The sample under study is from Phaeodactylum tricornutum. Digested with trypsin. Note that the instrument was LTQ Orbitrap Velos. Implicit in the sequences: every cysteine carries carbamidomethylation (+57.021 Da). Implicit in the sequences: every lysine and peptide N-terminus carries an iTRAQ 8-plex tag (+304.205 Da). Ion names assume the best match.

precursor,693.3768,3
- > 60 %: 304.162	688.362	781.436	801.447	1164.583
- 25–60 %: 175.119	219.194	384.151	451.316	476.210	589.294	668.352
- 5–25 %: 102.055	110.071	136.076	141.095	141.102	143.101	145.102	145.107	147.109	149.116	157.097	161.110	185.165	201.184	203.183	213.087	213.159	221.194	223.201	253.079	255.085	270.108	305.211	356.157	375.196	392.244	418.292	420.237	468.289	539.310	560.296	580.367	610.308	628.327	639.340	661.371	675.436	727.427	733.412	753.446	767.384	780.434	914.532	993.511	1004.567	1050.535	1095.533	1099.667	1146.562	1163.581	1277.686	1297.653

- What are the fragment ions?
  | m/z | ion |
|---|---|
| 175.119 | y1 |
| 304.162 | y2 |
| 476.210 | y4 |
| 589.294 | y5 |
| 688.362 | y6 |
| 801.447 | y7 |
| 914.532 | y8 |
| 392.244 | b1 |
| 539.310 | b2 |
| 668.352 | b3 |
| 781.436 | b4 |
| 993.511 | b6 |
| 1050.535 | b7 |
| 1164.583 | b8 |
| 1146.562 | b8-H2O |
| 753.446 | a4 |
| 185.165 | internal-IV-CO |
| 213.087 | internal-PD |
| 213.159 | internal-IV |
| 270.108 | internal-PDG |
| 384.151 | internal-PDGN |
| 102.055 | immonium E |
| 305.211 | intact tag |

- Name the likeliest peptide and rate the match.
    SFELPDGNIIVIGN(deam)ER, firm, 99%

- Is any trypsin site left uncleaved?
  Missed cleavages: none.

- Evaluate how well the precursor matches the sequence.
  The calculated value is m/z 693.3739, and the resulting error is +4.2 ppm.

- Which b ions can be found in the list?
  b1, b2, b3, b4, b6, b7 and b8.